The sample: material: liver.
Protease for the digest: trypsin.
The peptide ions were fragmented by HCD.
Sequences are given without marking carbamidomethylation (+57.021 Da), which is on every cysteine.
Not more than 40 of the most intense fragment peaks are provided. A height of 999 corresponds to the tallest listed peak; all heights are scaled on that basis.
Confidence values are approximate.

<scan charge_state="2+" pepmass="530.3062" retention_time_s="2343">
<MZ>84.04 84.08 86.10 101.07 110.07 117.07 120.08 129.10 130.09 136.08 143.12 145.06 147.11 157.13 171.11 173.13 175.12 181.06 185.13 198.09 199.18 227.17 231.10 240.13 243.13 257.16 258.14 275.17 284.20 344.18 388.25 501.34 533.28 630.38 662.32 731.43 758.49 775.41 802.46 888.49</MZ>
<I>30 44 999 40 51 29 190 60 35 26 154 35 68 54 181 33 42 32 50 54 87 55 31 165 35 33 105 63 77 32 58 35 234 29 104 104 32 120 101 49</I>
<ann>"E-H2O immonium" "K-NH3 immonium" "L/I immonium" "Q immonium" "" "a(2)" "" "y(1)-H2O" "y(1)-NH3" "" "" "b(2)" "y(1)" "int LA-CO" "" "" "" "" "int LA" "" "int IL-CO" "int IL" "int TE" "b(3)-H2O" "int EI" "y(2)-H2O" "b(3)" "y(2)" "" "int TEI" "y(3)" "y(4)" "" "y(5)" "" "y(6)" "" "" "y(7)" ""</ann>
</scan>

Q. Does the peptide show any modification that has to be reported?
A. None.

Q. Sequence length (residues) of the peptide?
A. Residues: 10.

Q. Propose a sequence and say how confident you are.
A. GSLATEILQK (high, 99%)

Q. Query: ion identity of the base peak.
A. The signal at m/z 86.10 is annotated L/I immonium: the immonium ion of leucine or isoleucine.

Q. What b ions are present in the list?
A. b2 and b3.

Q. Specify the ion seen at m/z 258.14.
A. The signal at m/z 258.14 corresponds to b(3), namely the first 3 residues (GSL), charge 1+.

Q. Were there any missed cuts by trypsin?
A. None present.